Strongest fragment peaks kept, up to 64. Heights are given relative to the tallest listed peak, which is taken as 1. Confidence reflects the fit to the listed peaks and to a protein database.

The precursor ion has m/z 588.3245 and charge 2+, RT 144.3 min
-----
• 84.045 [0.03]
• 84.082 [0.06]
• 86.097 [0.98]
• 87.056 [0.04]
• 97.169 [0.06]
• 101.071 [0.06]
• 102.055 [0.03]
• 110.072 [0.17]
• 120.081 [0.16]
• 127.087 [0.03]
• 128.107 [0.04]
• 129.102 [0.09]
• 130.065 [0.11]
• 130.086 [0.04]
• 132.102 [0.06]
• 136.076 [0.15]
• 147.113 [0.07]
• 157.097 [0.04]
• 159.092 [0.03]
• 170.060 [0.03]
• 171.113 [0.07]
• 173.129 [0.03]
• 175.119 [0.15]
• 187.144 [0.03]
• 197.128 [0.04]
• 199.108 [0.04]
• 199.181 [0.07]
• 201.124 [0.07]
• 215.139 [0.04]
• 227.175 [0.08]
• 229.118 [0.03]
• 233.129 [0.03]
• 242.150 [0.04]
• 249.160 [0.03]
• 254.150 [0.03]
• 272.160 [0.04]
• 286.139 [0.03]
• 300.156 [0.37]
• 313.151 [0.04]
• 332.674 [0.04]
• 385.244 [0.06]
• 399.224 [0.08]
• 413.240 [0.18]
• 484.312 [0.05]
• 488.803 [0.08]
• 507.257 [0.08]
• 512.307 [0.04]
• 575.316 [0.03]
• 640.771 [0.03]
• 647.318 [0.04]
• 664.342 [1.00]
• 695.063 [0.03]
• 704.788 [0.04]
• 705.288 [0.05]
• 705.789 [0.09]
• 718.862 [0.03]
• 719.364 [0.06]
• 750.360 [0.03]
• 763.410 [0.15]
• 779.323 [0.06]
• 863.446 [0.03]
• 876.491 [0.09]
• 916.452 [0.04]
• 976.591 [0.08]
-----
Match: ADILVPGFTSR
ID confidence: high
Alternatives: none
PTMs: none; Intensity explained: 61%; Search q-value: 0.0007; Source protein: Protein stoned-B (stnB, Q24212); Precursor neutral mass: 1174.634 Da; Order taken from the database: A1-I3, P6-S10
Ion assignments:
-----
• 84.045 [0.03] "?"
• 84.082 [0.06] "?"
• 86.097 [0.98] "imm(L/I)"
• 87.056 [0.04] "?"
• 97.169 [0.06] "?"
• 101.071 [0.06] "?"
• 102.055 [0.03] "?"
• 110.072 [0.17] "?"
• 120.081 [0.16] "imm(F)"
• 127.087 [0.03] "?"
• 128.107 [0.04] "?"
• 129.102 [0.09] "?"
• 130.065 [0.11] "?"
• 130.086 [0.04] "?"
• 132.102 [0.06] "?"
• 136.076 [0.15] "?"
• 147.113 [0.07] "?"
• 157.097 [0.04] "?"
• 159.092 [0.03] "?"
• 170.060 [0.03] "?"
• 171.113 [0.07] "?"
• 173.129 [0.03] "?"
• 175.119 [0.15] "y1"
• 187.144 [0.03] "?"
• 197.128 [0.04] "internal VP"
• 199.108 [0.04] "?"
• 199.181 [0.07] "internal IL-CO"
• 201.124 [0.07] "internal DI-CO"
• 215.139 [0.04] "?"
• 227.175 [0.08] "internal IL"
• 229.118 [0.03] "internal DI"
• 233.129 [0.03] "?"
• 242.150 [0.04] "?"
• 249.160 [0.03] "?"
• 254.150 [0.03] "internal VPG"
• 272.160 [0.04] "a3"
• 286.139 [0.03] "?"
• 300.156 [0.37] "b3"
• 313.151 [0.04] "?"
• 332.674 [0.04] "y6²⁺"
• 385.244 [0.06] "a4"
• 399.224 [0.08] "?"
• 413.240 [0.18] "b4"
• 484.312 [0.05] "a5"
• 488.803 [0.08] "?"
• 507.257 [0.08] "?"
• 512.307 [0.04] "b5"
• 575.316 [0.03] "?"
• 640.771 [0.03] "?"
• 647.318 [0.04] "y6-NH3"
• 664.342 [1.00] "y6"
• 695.063 [0.03] "?"
• 704.788 [0.04] "?"
• 705.288 [0.05] "?"
• 705.789 [0.09] "?"
• 718.862 [0.03] "?"
• 719.364 [0.06] "?"
• 750.360 [0.03] "?"
• 763.410 [0.15] "y7"
• 779.323 [0.06] "?"
• 863.446 [0.03] "?"
• 876.491 [0.09] "y8"
• 916.452 [0.04] "?"
• 976.591 [0.08] "?"
-----

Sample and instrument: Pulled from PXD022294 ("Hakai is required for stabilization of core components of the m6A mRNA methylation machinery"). Derived from Drosophila melanogaster. The sample: strain: S2R+; material: cells; genotype: control knockdown (lacZ dsRNA). The digesting enzyme was trypsin. For these measurements the instrument was Q Exactive Plus and fragmentation was done by HCD.